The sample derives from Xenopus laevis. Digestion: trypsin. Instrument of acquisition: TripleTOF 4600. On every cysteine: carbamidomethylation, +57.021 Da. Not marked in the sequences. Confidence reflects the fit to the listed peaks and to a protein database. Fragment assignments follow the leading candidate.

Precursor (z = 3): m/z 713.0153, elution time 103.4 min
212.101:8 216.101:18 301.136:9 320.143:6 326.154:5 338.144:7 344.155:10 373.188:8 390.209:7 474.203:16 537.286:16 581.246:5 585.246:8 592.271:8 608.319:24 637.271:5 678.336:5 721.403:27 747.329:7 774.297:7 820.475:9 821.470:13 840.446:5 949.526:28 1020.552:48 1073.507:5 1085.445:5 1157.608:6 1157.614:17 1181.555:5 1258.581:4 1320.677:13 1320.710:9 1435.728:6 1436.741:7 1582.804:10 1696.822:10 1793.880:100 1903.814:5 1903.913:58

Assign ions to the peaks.
216.101 is b2; 326.154 is b3-H2O; 344.155 is b3; 373.188 is y3-NH3; 390.209 is y3; 474.203 is PNFD internal; 537.286 is y4; 608.319 is y5; 721.403 is y6; 820.475 is y7; 949.526 is y8; 1020.552 is y9; 1157.608 is y10; 1320.677 is y11; 1435.728 is y12; 1436.741 is y12 isotope; 1582.804 is y13; 1696.822 is y14; 1793.880 is y15; 1903.913 is y16-H2O

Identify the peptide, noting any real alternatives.
SQQPNFDYHAEVLAFSQR (confidence 99%)

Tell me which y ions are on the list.
y3, y4, y5, y6, y7, y8, y9, y10, y11, y12, y13, y14 and y15.

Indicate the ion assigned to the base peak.
Ion: y15. m/z: 1793.880. Corresponds to the last 15 residues (PNFDYHAEVLAFSQR), charge 1+.

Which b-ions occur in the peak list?
b2 and b3.